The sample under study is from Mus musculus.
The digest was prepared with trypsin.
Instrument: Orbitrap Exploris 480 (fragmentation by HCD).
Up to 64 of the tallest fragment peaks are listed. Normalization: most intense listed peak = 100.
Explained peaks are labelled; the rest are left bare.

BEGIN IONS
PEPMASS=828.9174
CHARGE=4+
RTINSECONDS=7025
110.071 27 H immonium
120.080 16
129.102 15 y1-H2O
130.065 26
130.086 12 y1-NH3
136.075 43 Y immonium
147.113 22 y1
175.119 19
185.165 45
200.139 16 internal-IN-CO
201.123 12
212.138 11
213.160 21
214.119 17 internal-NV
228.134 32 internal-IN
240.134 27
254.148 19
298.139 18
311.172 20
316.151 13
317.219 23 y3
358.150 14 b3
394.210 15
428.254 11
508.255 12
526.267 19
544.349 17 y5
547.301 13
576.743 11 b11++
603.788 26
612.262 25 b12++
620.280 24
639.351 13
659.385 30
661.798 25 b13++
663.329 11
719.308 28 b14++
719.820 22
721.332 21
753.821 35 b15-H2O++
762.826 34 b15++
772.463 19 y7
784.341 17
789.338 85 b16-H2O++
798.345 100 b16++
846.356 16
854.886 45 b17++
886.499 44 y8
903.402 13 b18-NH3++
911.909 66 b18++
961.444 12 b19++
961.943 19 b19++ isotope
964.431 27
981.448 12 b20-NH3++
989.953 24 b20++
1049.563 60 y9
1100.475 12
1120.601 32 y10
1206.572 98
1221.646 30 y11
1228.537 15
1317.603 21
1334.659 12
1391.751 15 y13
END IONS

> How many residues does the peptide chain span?
Number of residues: 32.

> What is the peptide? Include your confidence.
YGHNAGEATHNAVDSAINVGLTAYNIDNIGIK
Confidence: 0.90
Runners-up: none close

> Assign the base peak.
At m/z 798.345: b16++, corresponding to the first 16 residues (YGHNAGEATHNAVDSA), charge 2+.

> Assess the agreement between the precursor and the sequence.
m/z calculated: 828.9115. Resulting error: +7.1 ppm.